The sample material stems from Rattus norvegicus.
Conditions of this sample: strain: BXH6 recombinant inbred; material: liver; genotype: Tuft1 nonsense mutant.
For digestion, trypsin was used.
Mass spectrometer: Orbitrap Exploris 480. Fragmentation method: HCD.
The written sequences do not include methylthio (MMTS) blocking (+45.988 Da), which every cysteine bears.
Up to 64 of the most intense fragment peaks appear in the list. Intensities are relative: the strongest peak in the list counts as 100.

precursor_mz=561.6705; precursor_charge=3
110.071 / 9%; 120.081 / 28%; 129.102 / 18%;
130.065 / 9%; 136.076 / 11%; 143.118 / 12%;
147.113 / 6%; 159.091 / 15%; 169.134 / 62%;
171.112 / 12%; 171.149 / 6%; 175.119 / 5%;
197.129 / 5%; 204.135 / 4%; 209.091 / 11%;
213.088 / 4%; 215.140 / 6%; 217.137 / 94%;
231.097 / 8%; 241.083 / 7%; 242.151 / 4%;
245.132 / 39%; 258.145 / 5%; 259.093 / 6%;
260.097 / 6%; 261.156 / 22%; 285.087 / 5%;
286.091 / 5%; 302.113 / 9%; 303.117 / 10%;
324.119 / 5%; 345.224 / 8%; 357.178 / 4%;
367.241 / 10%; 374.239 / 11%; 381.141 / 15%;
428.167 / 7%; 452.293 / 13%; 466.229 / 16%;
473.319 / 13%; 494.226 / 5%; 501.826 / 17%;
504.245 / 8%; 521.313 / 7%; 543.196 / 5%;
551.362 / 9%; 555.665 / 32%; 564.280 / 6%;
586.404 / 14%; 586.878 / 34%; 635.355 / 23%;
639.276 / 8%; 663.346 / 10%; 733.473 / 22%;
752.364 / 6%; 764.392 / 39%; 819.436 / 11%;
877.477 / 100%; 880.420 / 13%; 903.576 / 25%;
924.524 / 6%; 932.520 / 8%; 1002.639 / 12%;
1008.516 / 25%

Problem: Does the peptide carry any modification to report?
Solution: The answer is no.

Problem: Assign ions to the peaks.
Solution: 175.119 y1 +R | 345.224 y3 +IG | 473.319 y4 +K | 586.404 y5 +L | 733.473 y6 +F | 367.241 y6++ | 903.576 y8 +GI | 452.293 y8++ | 1002.639 y9 +V | 501.826 y9++ | 551.362 y10++ +V | 586.878 y11++ +A | 209.091 b2-NH3 | 324.119 b3-NH3 | 381.141 b4-NH3 | 494.226 b5-NH3 | 564.280 b6-H2O | 663.346 b7-H2O | 819.436 b9-H2O | 932.520 b10-H2O | 555.665 prec-H2O+++ | 242.151 internal GIA | 357.178 internal DGIA | 120.081 immonium F

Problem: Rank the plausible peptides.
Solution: {"QPDGIAVVGIFLKIGR": 0.99}

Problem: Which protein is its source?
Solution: Carbonic anhydrase 3 (Ca3, P14141), residues 136 to 151.

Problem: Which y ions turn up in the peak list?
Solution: y1, y3, y4, y5, y6, y8, y9, y10 and y11.

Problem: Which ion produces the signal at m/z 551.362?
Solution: The ion observed at m/z 551.362 is y10++. It represents the last 10 residues (VVGIFLKIGR), charge 2+.

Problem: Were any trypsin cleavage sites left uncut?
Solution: 1 (after K13).